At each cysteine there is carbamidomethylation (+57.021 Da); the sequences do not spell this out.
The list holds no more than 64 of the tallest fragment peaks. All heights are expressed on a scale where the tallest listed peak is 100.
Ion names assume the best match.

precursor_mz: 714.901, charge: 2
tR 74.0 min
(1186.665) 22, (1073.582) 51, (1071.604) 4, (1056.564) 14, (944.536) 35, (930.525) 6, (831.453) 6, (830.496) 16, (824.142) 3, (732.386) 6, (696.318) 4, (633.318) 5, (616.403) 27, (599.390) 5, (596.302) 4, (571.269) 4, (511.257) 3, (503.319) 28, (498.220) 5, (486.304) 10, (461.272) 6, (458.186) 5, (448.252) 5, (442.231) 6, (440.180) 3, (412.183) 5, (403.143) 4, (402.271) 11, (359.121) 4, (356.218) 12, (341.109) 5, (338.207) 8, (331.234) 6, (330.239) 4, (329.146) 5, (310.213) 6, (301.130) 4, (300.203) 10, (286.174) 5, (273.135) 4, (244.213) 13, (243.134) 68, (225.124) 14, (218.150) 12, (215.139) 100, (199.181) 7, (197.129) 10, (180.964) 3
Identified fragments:
215.139: a2+
218.150: y2+
225.124: b2-H2O+
243.134: b2+
286.174: int ITA
329.146: int NDV
331.234: y3+
338.207: b3-H2O+
341.109: int END-H2O
356.218: b3+
359.121: int END
402.271: y4+
442.231: int NDVI
458.186: int ENDV
503.319: y5+
616.403: y6+
696.318: b6-H2O+
830.496: y8+
944.536: y9+
1056.564: y10-NH3+
1073.582: y10+
1186.665: y11+
Suggested sequence: ELIENDVITALAK 99%
Modified residues: none
Calculated mass: 1427.7872 Da
Backbone bonds with an ion: 9 of 12
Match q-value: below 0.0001
Protein match: Uncharacterized protein (EHI_068510, C4LU42)

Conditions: Species of origin: Entamoeba histolytica HM-1:IMSS. Experimental condition: strain: HM-1:IMSS; material: trophozoites; genotype: HA-EhRacM overexpression; treatment: DSP crosslinking; medium: BIS medium; extract: anti-HA co-immunoprecipitation eluate. Proteolysis: trypsin. Data acquired on Orbitrap Fusion Lumos.